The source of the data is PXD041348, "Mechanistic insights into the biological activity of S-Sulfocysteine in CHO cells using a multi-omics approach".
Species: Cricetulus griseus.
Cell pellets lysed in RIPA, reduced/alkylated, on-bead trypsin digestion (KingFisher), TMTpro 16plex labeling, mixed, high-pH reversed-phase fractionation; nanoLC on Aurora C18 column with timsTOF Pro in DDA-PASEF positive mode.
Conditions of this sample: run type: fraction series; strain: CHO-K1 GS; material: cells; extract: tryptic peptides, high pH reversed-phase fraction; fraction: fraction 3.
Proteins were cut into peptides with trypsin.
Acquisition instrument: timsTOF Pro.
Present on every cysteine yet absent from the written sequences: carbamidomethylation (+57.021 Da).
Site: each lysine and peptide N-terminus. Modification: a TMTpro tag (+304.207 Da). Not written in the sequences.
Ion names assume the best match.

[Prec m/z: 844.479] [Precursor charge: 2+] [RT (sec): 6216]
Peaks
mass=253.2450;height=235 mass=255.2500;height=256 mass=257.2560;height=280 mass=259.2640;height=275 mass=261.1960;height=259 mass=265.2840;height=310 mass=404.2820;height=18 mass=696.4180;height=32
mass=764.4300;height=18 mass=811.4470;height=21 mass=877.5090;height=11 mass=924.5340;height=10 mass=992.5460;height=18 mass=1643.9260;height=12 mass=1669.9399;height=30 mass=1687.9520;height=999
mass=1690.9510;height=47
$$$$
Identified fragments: [(404.2820, "b1"), (696.4180, "y4"), (764.4300, "b4"), (811.4470, "y5"), (877.5090, "b5"), (924.5340, "y6"), (992.5460, "b6"), (1687.9520, "precursor")]
Top candidate: VCSLIDSGTK
Confidence in the match: 90%
Other contenders: nothing close
Share of listed intensity explained: 40%; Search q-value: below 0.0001; Neutral mass: 1686.943 Da